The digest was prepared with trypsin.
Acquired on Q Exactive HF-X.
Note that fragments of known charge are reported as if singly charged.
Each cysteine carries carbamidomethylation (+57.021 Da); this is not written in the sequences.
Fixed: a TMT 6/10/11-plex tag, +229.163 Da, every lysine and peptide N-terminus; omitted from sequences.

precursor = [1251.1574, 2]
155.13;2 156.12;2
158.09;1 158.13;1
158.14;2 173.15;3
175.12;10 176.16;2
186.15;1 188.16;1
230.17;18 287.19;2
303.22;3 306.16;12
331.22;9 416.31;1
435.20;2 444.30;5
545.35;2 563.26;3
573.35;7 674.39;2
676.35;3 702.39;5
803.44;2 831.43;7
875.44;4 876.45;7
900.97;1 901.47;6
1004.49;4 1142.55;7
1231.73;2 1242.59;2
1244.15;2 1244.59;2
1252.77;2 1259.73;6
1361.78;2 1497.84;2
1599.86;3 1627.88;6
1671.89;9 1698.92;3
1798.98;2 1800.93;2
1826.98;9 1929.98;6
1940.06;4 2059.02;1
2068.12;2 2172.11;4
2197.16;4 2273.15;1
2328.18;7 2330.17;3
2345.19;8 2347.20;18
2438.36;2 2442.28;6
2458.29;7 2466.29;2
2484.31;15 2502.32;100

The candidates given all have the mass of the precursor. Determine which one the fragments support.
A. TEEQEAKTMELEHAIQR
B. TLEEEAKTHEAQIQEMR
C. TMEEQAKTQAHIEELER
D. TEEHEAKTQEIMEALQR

B, i.e. TLEEEAKTHEAQIQEMR.

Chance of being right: 99%
Peak labels: y1-NH3 = 158.09; y1 = 175.12; whole tag = 230.17; a1 = 303.22; y2 = 306.16; b1 = 331.22; a2 = 416.31; y3 = 435.20; b2 = 444.30; a3 = 545.35; y4 = 563.26; b3 = 573.35; a4 = 674.39; y5 = 676.35; b4 = 702.39; a5 = 803.44; b5 = 831.43; y7 = 875.44; y8 = 1004.49; a7 = 1231.73; y10 = 1242.59; b7 = 1259.73; b9 = 1497.84; y11 = 1599.86